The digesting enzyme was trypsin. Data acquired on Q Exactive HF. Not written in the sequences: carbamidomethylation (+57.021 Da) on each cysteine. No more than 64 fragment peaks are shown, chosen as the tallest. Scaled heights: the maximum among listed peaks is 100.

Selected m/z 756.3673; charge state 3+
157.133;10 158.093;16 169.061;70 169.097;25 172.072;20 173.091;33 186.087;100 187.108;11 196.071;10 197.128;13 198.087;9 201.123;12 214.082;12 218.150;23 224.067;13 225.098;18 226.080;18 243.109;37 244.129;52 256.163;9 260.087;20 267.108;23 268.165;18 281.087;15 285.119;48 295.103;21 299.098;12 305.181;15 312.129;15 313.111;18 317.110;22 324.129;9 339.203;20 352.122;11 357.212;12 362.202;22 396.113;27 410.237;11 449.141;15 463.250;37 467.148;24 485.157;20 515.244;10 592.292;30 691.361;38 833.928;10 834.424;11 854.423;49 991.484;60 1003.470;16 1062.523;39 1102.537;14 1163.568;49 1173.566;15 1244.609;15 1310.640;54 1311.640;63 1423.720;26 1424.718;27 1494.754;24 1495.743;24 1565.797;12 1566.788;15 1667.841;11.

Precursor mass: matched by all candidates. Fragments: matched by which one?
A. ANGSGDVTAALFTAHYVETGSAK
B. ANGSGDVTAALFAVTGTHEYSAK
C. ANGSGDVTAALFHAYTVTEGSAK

Option A. Looking at matched b and y ions, we get 17 for A, 10 for B and 13 for C.

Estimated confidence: 99%
Annotation: 186.087 b2, 169.061 b2-NH3, 1311.640 y12 iso1, 991.484 y9, 1310.640 y12, 244.129 int(TAA), 1163.568 y11, 854.423 y8, 1062.523 y10, 691.361 y7, 463.250 y5, 243.109 b3, 173.091 y4-NH3++, 592.292 y6, 1424.718 y13 iso1, 1423.720 y13, 1494.754 y14, 218.150 y2, 362.202 y4, 317.110 int(GSGD), 485.157 b6-NH3, 260.087 int(SGD), 172.072 int(NG), 225.098 b3-H2O, 226.080 b3-NH3, 313.111 b4-NH3, 158.093 a2, 1566.788 y15 iso1, 312.129 b4-H2O, 305.181 y3, 357.212 int(TAAL), 201.123 y2-NH3, 1565.797 y15, 834.424 y16++ iso1, 833.928 y16++, 256.163 int(AAL)